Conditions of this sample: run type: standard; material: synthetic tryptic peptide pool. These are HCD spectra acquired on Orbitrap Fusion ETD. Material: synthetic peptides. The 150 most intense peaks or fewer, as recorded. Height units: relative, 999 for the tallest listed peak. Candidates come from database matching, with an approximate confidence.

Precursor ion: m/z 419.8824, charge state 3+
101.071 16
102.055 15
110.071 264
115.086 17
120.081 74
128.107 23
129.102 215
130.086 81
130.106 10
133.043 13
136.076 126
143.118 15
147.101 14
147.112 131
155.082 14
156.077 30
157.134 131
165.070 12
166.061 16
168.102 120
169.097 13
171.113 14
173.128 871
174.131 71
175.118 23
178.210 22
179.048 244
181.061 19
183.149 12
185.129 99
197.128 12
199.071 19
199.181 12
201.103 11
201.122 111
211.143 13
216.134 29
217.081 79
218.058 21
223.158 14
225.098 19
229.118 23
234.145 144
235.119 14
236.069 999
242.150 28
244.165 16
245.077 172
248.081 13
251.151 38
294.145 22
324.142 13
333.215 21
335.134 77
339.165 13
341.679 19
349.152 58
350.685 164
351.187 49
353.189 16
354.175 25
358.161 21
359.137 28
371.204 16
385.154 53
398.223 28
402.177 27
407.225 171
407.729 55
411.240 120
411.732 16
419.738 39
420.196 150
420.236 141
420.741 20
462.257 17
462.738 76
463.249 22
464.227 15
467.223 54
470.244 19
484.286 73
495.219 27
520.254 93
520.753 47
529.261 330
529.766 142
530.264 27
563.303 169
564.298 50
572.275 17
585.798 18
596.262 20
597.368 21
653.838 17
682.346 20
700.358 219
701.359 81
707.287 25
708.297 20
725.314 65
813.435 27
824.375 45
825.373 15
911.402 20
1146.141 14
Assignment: SLDEIHTEVSK
Match probability: 99%
Alternatives: none found
Molecular formula: C53H88N14O21
Intensity explained: 55%
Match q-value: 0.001
Measured neutral mass: 1256.625 Da
Peptide ends: one end was not made by the enzyme
Annotation:
  173.13 a2
  529.26 y9(2+)
  110.07 immonium H
  700.36 y6
  129.10 y1-H2O
  245.08 internal-DE
  407.23 y7(2+)
  563.30 y5
  350.69 y6(2+)
  234.15 y2
  529.77 y9(2+) iso1
  147.11 y1
  201.12 b2
  520.25 y9-H2O(2+)
  130.09 y1-NH3
  701.36 y6 iso1
  217.08 internal-DE-CO
  462.74 y8-H2O(2+)
  174.13 a2 iso1
  407.73 y7(2+) iso1
  467.22 internal-HTEV
  564.30 y5 iso1
  351.19 y6(2+) iso1
  520.75 y9-H2O(2+) iso1
  251.15 internal-IH
  216.13 y2-H2O
  398.22 y7-H2O(2+)
  495.22 internal-DEIH
  530.26 y9(2+) iso2
  813.44 y7
  229.12 internal-LD
  358.16 internal-LDE
  333.22 y3
  682.35 y6-H2O
  341.68 y6-H2O(2+)
  585.80 y10(2+)
  462.26 y4
  102.06 immonium E
  223.16 internal-IH-CO
  339.17 b6-H2O(2+)
  130.11 y1-H2O iso1